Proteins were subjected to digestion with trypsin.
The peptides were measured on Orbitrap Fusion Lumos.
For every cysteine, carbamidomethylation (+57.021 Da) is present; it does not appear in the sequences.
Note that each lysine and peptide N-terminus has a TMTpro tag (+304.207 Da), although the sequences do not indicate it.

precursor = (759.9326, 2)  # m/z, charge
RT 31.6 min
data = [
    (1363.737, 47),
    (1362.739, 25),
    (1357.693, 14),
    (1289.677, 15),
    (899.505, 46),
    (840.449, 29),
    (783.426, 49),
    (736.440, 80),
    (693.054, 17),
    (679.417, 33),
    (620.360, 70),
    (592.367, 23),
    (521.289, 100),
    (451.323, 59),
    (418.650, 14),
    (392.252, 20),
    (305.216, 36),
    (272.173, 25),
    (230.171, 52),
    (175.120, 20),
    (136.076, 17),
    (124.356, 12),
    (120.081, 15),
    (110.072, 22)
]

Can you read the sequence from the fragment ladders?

The precursor appears at m/z 759.9326 with charge 2+; its neutral mass is 1517.851 Da.

The y series goes from the C-terminus, and its starting value is water plus a proton (19.018):
y1 451.323: +432.305 = K(+304.21)
y3 679.417: +228.094 = maybe D + L/I, or E + V, or M + P, or N + N; order not shown
y4 736.440: +57.023 = G
y5 899.505: +163.065 = Y
From the end of the y ladder to the whole peptide (MH+): 619.35 = an unassigned stretch

b ladder (N-terminus first), start = proton (1.007):
b1 392.252: +391.245 = S with the terminal +304.21
b2 521.289: +129.037 = E
b3 620.360: +99.071 = V
b4 783.426: +163.066 = Y
b5 840.449: +57.023 = G
What remains between the final b ion and the whole peptide (MH+, less water)? 660.40 = an unassigned stretch

So far the sequence reads SEVYG<228.094>K, with masses in place of the unread parts.

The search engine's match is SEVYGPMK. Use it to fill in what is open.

228.094: PM, 228.093 by calculation
Its calculated mass is 1517.841 Da, and the precursor gives 1517.851.

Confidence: high
Fragment matches:
immonium Y 136.076
cleaved tag 305.216
b1 392.252
y1 451.323
b2 521.289
a3 592.367
b3 620.360
y3 679.417
y4 736.440
b4 783.426
b5 840.449
y5 899.505